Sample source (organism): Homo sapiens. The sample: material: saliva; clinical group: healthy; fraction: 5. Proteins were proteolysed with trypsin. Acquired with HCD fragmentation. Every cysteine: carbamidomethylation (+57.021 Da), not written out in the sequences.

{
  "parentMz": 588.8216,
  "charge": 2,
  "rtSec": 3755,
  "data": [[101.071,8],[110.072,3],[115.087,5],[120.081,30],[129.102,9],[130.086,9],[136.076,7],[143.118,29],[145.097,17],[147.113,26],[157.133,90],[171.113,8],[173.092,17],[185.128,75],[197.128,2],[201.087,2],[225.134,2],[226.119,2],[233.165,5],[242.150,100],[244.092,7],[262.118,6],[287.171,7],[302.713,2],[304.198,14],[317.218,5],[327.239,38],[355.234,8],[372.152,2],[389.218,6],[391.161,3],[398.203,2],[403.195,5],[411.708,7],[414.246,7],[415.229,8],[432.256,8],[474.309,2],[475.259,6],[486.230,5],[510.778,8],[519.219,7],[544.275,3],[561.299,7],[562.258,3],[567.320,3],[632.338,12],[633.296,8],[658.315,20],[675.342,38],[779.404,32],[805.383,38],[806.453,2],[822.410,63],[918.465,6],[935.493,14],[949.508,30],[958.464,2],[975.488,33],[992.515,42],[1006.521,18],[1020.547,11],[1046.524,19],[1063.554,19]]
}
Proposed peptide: LAGLFNEQ(deam)RK, probability 80% / LAGLFNEQR(cit)K, probability 20%
Source protein: Hypoxia up-regulated protein 1 (HYOU1, Q9Y4L1)
Position in protein: 283-292
Annotated peaks under the best match:
242.150,b3
157.133,a2
185.128,b2
822.410,y6
992.515,y8
805.383,y6-NH3
327.239,a4
675.342,y5
975.488,y8-NH3
120.081,imm. F
143.118,internal GL-CO
147.113,y1
658.315,y5-NH3
1046.524,y9-NH3
1063.554,y9
935.493,y7
129.102,y1-H2O
130.086,y1-NH3
171.113,internal GL
432.256,y3
415.229,y3-NH3
355.234,b4
414.246,y3-H2O
411.708,y6 2+
561.299,y4
244.092,internal NE
389.218,internal AGLF
918.465,y7-NH3
262.118,internal FN
403.195,y6-NH3 2+
391.161,internal FNE
544.275,y4-NH3